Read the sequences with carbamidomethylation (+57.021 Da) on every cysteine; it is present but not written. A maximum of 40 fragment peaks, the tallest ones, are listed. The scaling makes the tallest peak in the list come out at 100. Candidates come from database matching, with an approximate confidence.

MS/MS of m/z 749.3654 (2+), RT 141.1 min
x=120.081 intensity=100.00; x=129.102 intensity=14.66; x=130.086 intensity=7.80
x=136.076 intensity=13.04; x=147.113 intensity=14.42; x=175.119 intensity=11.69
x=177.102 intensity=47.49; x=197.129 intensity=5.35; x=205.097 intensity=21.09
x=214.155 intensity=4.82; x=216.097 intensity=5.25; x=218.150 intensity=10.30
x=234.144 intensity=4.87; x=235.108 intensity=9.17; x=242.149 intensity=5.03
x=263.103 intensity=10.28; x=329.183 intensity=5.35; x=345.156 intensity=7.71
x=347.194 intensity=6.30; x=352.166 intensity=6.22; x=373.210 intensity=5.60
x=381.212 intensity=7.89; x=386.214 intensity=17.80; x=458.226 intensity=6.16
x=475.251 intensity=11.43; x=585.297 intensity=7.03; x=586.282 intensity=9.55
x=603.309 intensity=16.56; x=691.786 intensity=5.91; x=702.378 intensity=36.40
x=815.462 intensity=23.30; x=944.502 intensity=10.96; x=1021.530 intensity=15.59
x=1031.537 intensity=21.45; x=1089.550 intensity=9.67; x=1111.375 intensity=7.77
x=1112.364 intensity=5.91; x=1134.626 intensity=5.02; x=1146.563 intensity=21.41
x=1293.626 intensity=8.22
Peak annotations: 120.081 is imm F, 129.102 is y1-H2O, 130.086 is y1-NH3, 147.113 is y1, 177.102 is a2, 205.097 is b2, 218.150 is y2, 235.108 is FD-CO internal, 263.103 is FD internal, 329.183 is y3-H2O, 347.194 is y3, 352.166 is b3, 458.226 is y4-NH3, 475.251 is y4, 585.297 is y5-H2O, 586.282 is y5-NH3, 603.309 is y5, 702.378 is y6, 815.462 is y7, 944.502 is y8, 1031.537 is y9, 1146.563 is y10, 1293.626 is y11
Sequences that fit:
#1 GFFDSEIVQQEAK (0.99)
Molecular formula: C67H100N16O23; Error: +1.0 ppm; Matched intensity: 75%; Cleavages seen: 11 of 12; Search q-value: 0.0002; Observed mass: 1496.716 Da

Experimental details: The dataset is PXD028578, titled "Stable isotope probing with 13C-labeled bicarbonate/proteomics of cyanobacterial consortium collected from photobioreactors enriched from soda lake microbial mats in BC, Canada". Species of origin: Phormidium sp. OSCR. Cell pellets lysed in SDT buffer with bead beating and heating; FASP tryptic digestion; nanoLC on 50 cm PepMap C18 column, 260 min gradient, Q Exactive Plus Orbitrap; 13C/12C of peptides by Calis-p. Conditions of this sample: material: cell pellet; treatment: 13C-bicarbonate (2% 13C); setting: stirred photobioreactor, 16:8 h light:dark. The protease used was trypsin. Fragmentation technique: HCD.